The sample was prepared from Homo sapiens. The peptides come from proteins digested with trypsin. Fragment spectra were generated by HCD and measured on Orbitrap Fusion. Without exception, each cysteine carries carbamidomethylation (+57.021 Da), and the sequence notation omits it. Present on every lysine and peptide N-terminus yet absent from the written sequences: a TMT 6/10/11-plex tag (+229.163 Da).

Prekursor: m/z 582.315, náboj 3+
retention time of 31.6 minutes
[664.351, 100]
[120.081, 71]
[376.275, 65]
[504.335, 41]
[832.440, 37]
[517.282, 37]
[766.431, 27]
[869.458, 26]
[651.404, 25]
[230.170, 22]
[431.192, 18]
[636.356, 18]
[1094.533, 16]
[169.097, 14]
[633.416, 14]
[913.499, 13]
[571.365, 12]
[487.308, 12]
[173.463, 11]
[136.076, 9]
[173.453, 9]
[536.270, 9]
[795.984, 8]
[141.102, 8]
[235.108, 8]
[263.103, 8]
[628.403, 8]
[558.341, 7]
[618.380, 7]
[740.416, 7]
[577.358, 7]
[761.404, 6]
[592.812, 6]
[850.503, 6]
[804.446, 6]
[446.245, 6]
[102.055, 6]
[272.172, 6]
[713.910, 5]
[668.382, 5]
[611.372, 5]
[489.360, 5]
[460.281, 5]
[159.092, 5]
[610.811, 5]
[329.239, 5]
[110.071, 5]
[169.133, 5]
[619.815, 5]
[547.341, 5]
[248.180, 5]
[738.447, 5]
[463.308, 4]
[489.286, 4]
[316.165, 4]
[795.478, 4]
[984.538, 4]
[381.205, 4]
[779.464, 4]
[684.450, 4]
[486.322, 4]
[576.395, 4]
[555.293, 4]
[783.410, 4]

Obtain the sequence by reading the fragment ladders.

The precursor has m/z 582.315 and charge 3+, which gives a neutral mass of 1743.923 Da.

Reading from the C-terminal end, the y series starts at water plus a proton (19.018):
y1 376.275: +357.257 = K(+229.16)
y2 504.335: +128.060 = Q
y3 651.404: +147.069 = F
y4 766.431: +115.027 = D
y5 913.499: +147.068 = F
y6 984.538: +71.039 = A
From: last y ion; to: whole peptide (MH+); difference: 760.39 = an unassigned stretch

b series, reading in from the N-terminus, initial value a proton (1.007):
b2 446.245: +445.238 = a gap consistent with D + T, or E + S, after taking off the terminal +229.16
b3 517.282: +71.037 = A
b4 664.351: +147.069 = F
b5 761.404: +97.053 = P
b6 832.440: +71.036 = A
b8 1094.533: +262.093 = a gap consistent with D + F, or M + M
Delta mass, final b ion to full peptide (MH+ minus water): 632.39 = an unassigned stretch

What the steps support is <gap 445.238>AFPAFDFQK; they leave the rest open.

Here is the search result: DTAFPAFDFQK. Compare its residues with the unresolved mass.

- (+229.16)-DT: calculated 445.238, observed 445.238
Whole peptide: calculated 1743.924 Da, measured 1743.923.

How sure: near certain, 99%
Assignments: 376.275 = y_1, 504.335 = y_2, 651.404 = y_3, 766.431 = y_4, 913.499 = y_5, 984.538 = y_6, 446.245 = b_2, 517.282 = b_3, 664.351 = b_4, 761.404 = b_5, 832.440 = b_6, 1094.533 = b_8, 486.322 = y_2-H2O, 487.308 = y_2-NH3, 489.286 = a_3, 636.356 = a_4, 804.446 = a_6, 141.102 = int PA-CO, 169.097 = int PA, 235.108 = int FD-CO, 263.103 = int FD, 316.165 = int AFP, 431.192 = int PAFD, 120.081 = F immonium, 230.170 = tag ion